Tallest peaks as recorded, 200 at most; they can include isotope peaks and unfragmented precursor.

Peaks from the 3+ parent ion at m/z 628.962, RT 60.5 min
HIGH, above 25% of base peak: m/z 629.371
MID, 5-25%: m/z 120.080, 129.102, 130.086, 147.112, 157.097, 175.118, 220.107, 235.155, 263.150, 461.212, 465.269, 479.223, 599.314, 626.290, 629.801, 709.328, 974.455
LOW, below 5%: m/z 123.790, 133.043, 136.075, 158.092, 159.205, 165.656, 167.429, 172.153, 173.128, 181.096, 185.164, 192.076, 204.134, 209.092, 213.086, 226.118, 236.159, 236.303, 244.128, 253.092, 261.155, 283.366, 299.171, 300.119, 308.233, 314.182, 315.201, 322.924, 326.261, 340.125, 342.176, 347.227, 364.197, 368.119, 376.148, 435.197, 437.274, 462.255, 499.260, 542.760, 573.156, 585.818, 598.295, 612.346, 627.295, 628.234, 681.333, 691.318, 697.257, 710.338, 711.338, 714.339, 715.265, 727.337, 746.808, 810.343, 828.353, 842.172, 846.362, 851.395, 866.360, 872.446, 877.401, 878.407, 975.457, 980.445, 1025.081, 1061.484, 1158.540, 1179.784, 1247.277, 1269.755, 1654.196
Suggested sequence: (+26)-VHTDFTPSPYDHDSLK (confidence 0.90)
Intensity explained: 42%; Bond coverage: 13 of 15; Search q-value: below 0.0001; Protein match: SAM and SH3 domain-containing protein 3 (SASH3, O75995); Residues: 180-195; Taxon: Homo sapiens; Measured neutral mass: 1883.864 Da; Residues the ladder does not order: V1-H2, S14-L15
Fragment ions:
120.08 immonium F
129.10 y_1-H2O
130.09 y_1-NH3
136.08 immonium Y
147.11 y_1
235.16 a_2
236.16 a_2 isotope
253.09 internal DH
263.15 b_2
340.13 internal HDS
347.23 y_3
364.20 b_3
368.12 internal DHD
376.15 internal PYD
461.21 b_4-H2O
462.26 y_4
479.22 b_4
598.30 a_5
599.31 y_5
626.29 b_5
627.30 b_5 isotope
628.23 internal PYDHD
709.33 b_6-H2O
710.34 b_6-H2O isotope
711.34 b_6-H2O 2nd isotope
714.34 y_6
715.27 internal PYDHDS
727.34 b_6
877.40 y_7
878.41 y_7 isotope
974.46 y_8
975.46 y_8 isotope
1061.48 y_9
1158.54 y_10

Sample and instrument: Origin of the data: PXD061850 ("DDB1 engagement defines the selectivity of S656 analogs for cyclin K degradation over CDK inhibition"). This sample is of Homo sapiens origin. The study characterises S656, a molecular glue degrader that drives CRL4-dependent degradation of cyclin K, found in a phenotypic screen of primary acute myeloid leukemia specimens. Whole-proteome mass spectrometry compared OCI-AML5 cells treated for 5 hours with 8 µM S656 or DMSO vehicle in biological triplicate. Experimental condition: strain: OCI-AML5; material: cells. Cleavage enzyme: trypsin. Instrument: Q Exactive HF; fragmentation: HCD.